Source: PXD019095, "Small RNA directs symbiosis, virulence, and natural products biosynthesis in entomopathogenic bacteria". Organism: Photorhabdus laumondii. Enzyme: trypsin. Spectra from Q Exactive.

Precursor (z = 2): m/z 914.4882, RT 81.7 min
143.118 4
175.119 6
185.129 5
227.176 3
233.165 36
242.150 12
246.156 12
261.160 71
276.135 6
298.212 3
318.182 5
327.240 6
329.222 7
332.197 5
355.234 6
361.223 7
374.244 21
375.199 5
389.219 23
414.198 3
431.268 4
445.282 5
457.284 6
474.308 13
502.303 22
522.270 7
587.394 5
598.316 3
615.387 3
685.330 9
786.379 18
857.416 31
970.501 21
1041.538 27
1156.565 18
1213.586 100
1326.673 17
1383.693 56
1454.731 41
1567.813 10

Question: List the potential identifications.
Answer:
* FLIAGIGDALATYFEAR: 99%

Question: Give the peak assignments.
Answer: 175.119 y1 | 246.156 y2 | 375.199 y3 | 522.270 y4 | 685.330 y5 | 786.379 y6 | 857.416 y7 | 970.501 y8 | 1041.538 y9 | 1156.565 y10 | 1213.586 y11 | 1326.673 y12 | 1383.693 y13 | 1454.731 y14 | 1567.813 y15 | 261.160 b2 | 374.244 b3 | 445.282 b4 | 502.303 b5 | 615.387 b6 | 233.165 a2 | 474.308 a5 | 587.394 a6 | 185.129 IA internal | 227.176 LI internal | 242.150 IAG internal | 298.212 LIA internal | 355.234 LIAG internal